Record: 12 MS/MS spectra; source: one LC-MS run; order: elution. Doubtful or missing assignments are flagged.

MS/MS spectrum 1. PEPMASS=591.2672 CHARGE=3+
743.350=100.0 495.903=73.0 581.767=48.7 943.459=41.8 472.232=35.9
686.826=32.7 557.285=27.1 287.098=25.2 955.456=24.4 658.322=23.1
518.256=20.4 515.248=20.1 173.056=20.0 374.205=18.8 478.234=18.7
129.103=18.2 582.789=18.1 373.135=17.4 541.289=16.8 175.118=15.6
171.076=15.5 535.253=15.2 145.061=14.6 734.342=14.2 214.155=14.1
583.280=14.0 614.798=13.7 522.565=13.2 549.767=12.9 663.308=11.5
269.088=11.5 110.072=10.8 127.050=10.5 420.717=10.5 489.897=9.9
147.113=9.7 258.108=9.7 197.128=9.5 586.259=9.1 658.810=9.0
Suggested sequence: DGNP[Oxidation]GSDGLPGRDGSP[Oxidation]GGK 0.75
Assignments:
* 129.103 = y1-H2O
* 145.061 = a2
* 147.113 = y1
* 171.076 = internal P[Oxidation]G
* 173.056 = b2
* 258.108 = internal P[Oxidation]GS
* 269.088 = b3-H2O
* 287.098 = b3
* 373.135 = internal P[Oxidation]GSD
* 374.205 = y4
* 472.232 = y10 2+
* 495.903 = y16 3+
* 518.256 = y6
* 557.285 = y12 2+
* 614.798 = y13 2+
* 658.322 = y14 2+
* 686.826 = y15 2+
* 734.342 = y16-H2O 2+
* 743.350 = y16 2+
* 943.459 = y10

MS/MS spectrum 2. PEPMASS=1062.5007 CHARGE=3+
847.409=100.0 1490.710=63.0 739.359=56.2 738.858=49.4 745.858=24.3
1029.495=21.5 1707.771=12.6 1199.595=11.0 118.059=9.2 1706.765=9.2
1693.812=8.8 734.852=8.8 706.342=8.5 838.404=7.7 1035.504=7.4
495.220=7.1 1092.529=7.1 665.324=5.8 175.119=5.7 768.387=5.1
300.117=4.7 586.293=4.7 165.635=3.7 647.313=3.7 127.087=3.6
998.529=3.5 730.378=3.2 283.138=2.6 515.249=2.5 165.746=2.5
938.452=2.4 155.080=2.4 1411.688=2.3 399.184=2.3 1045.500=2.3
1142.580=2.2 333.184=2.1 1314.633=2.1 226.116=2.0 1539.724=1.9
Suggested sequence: not identified

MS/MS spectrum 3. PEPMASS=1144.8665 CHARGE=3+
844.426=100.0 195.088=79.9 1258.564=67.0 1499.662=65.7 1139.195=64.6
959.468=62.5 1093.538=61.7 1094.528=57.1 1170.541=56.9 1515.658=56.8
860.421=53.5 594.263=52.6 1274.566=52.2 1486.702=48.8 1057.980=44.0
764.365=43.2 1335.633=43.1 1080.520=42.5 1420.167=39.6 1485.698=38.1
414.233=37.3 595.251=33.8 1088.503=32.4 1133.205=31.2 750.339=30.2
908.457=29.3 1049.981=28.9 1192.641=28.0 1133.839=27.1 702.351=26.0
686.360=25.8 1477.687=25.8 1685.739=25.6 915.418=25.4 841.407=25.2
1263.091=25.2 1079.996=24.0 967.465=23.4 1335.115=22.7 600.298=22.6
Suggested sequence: ELGC[Carbamidomethyl]LDAYRRHDLSLMSHGSQYGMHPDQR as its M+3 isotope 0.30 or PSDM[Oxidation]AQTQLQSQARSWHSSFSNHQHLHDR 0.05
More than one sequence is compatible with the scan.
Assignments (first sequence):
* 750.339 = y13 2+
* 1420.167 = y24-H2O 2+
* 1485.698 = y25 2+
* 1486.702 = b12
* 1499.662 = y13

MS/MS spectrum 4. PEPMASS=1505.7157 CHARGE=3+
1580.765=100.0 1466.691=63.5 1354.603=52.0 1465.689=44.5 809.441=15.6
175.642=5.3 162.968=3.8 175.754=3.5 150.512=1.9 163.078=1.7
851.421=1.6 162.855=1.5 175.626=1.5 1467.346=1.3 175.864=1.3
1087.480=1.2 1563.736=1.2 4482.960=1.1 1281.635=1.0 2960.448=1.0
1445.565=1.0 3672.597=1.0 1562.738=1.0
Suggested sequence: VIEVSLPHTSYSIVC[Carbamidomethyl]YHVLC[Carbamidomethyl]TSEVASN[Deamidated]M[Oxidation]ARFDGLQYGHR as its M+2 isotope 0.30 or VIEVSLP[Oxidation]HTSYSIVC[Carbamidomethyl]YHVLC[Carbamidomethyl]TSEVASNMARFDGLQYGHR as its M+3 isotope 0.10 or VIEVSLPHTSYSIVC[Carbamidomethyl]YHVLC[Carbamidomethyl]TSEVASNM[Oxidation]ARFDGLQYGHR as its M+3 isotope 0.10 or VIEVSLPHTSYSIVC[Carbamidomethyl]YHVLC[Carbamidomethyl]TSEVASNM[Oxidation]ARFDGLQ[Deamidated]YGHR as its M+2 isotope 0.05
Assignments (first sequence):
* 1466.691 = y12
* 1563.736 = y13-H2O

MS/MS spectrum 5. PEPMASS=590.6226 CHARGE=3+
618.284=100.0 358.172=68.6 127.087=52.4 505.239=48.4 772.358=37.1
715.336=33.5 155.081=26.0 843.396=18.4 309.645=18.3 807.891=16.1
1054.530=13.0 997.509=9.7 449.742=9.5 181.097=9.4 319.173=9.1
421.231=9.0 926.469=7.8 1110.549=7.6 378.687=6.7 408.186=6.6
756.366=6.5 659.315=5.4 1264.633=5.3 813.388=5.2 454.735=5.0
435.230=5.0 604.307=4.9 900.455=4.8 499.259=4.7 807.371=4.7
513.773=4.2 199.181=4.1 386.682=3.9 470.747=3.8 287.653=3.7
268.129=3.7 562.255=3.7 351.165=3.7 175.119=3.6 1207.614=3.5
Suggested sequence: no confident match

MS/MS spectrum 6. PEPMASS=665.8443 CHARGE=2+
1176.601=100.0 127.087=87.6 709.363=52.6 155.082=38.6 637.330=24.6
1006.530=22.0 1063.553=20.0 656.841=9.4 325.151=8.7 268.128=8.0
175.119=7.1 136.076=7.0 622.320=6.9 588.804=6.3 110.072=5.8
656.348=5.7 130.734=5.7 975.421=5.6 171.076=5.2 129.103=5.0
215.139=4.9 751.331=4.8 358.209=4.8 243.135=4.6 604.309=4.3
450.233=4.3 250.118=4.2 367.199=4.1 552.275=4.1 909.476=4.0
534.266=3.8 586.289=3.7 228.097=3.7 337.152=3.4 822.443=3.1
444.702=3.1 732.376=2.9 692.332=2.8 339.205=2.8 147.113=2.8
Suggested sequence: GPP[Oxidation]GPSIP[Oxidation]GPP[Oxidation]GPR 0.60
Assignments:
* 127.087 = a2
* 155.082 = b2
* 171.076 = internal P[Oxidation]G
* 175.119 = y1
* 250.118 = b3-H2O
* 268.128 = b3
* 325.151 = b4
* 588.804 = y12 2+
* 604.309 = b7-H2O
* 622.320 = b7
* 637.330 = y13 2+
* 656.841 = prec-H2O 2+
* 692.332 = y7-NH3
* 709.363 = y7
* 822.443 = y8
* 909.476 = y9
* 1006.530 = y10
* 1063.553 = y11
* 1176.601 = y12

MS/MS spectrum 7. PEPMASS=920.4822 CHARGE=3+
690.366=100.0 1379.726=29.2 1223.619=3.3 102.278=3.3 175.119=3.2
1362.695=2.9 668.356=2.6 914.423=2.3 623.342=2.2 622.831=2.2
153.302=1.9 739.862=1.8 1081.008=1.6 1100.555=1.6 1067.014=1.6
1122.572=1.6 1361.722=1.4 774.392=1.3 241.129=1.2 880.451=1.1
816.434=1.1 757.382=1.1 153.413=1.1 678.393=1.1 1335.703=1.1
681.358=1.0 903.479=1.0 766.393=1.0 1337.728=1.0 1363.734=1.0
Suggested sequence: VPPSRLEC[Carbamidomethyl]QQALSHWLSNQVPRR as its M+1 isotope 0.50
Assignments:
* 175.119 = y1
* 681.358 = b12-H2O 2+
* 690.366 = b12 2+
* 1361.722 = b12-H2O
* 1362.695 = b12-NH3
* 1379.726 = b12

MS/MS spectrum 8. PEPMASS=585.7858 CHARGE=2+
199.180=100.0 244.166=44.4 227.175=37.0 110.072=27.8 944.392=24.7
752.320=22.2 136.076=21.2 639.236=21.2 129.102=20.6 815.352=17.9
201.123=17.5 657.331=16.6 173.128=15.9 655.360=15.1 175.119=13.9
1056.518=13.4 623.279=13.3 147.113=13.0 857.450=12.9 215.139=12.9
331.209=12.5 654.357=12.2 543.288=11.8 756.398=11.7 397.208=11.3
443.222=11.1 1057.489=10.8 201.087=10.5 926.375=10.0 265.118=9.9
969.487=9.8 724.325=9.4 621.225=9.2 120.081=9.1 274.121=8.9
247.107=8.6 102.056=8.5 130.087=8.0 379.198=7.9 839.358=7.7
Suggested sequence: LLEGEDAHLSS 0.85
Theoretical neutral mass: 1169.5564 Da | Bond coverage: 4 of 10 | Order taken from the database: G4-A7, H8-S11
Assignments:
* 102.056 = E immonium
* 110.072 = H immonium
* 199.180 = a2
* 227.175 = b2
* 443.222 = y4
* 815.352 = y8
* 926.375 = y9-H2O
* 944.392 = y9
* 1057.489 = y10

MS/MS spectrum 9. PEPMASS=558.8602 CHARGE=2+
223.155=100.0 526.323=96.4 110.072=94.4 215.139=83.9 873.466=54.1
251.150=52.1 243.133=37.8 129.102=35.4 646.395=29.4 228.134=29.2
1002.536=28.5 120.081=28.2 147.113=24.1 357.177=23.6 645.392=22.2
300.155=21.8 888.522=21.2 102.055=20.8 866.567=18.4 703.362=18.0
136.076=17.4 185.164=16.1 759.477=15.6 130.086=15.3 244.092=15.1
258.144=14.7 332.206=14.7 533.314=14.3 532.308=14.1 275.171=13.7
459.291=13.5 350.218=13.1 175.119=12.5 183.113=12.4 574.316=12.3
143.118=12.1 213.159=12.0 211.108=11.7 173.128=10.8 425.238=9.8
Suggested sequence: HIVLKPPTIV 0.30
Assignments:
* 110.072 = H immonium
* 213.159 = y2-H2O
* 223.155 = a2
* 251.150 = b2
* 332.206 = b3-H2O
* 350.218 = b3
* 526.323 = y5
* 866.567 = y8

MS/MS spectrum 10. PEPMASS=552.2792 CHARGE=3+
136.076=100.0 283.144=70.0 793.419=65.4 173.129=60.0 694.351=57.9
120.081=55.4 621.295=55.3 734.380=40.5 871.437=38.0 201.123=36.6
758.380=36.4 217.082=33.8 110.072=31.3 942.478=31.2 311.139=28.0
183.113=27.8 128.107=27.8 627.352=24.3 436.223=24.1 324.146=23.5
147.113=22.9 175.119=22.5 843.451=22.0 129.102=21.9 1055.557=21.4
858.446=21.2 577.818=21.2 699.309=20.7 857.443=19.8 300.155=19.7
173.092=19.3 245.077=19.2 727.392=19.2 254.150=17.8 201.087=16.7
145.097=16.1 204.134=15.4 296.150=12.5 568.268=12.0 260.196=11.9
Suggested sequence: HWPFMVVN[Deamidated]DAGRPK 0.60 or HWPFMVVNDAGR[Deamidated]PK 0.10
Localization is not certain.
Assignments (first sequence):
* 110.072 = H immonium
* 120.081 = F immonium
* 129.102 = y1-H2O
* 147.113 = y1
* 296.150 = a2
* 324.146 = b2
* 568.268 = b4
* 699.309 = b5
* 758.380 = y7
* 857.443 = y8
* 858.446 = y8 13C

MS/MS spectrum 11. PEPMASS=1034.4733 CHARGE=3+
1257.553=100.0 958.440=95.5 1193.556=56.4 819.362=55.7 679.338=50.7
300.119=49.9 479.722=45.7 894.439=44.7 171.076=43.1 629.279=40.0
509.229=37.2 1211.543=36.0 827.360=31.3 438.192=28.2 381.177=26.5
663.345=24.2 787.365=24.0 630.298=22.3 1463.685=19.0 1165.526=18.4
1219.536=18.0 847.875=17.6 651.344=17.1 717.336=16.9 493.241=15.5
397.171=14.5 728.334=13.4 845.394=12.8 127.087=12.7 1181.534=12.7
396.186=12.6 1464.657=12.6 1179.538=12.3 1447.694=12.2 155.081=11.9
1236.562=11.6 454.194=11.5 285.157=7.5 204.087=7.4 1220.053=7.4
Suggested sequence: GSMGHPGMPGGMGTPGEPGPQGPPGSRGPPGM[Oxidation]R as its M+3 isotope 0.20 or GMQGPP[Oxidation]GPRENQGPAPQGMIMGHPPQEMR as its M+3 isotope 0.05
Assignments (first sequence):
* 630.298 = y6
* 845.394 = y17 2+
* 1257.553 = y27-H2O 2+

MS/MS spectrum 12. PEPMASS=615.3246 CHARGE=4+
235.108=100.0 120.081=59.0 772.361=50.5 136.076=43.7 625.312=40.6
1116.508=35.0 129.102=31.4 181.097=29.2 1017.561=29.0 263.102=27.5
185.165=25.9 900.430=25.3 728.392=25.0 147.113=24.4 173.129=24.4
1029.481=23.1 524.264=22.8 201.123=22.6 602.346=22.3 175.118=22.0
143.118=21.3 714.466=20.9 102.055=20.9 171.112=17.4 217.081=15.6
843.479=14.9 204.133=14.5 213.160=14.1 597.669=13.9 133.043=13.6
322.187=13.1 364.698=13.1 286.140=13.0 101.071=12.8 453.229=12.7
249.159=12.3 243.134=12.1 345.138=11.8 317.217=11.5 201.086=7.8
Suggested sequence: QIVQGC[Carbamidomethyl]NILC[Carbamidomethyl]ATPGRLMDIIGK as its M+1 isotope 0.30 or Q[Deamidated]IVQGC[Carbamidomethyl]NILC[Carbamidomethyl]ATPGRLMDIIGK 0.10
Either deamidation, or the instrument picked a heavier isotope.
Assignments (first sequence):
* 101.071 = a1
* 129.102 = y1-H2O
* 133.043 = C(cam) immonium
* 147.113 = y1
* 204.133 = y2
* 317.217 = y3

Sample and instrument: In terms of species, the sample is from Homo sapiens. Conditions of this sample: material: tumor tissue; clinical group: papillary craniopharyngioma. Peptides were produced with trypsin as the protease. Instrument: Q Exactive Plus, HCD.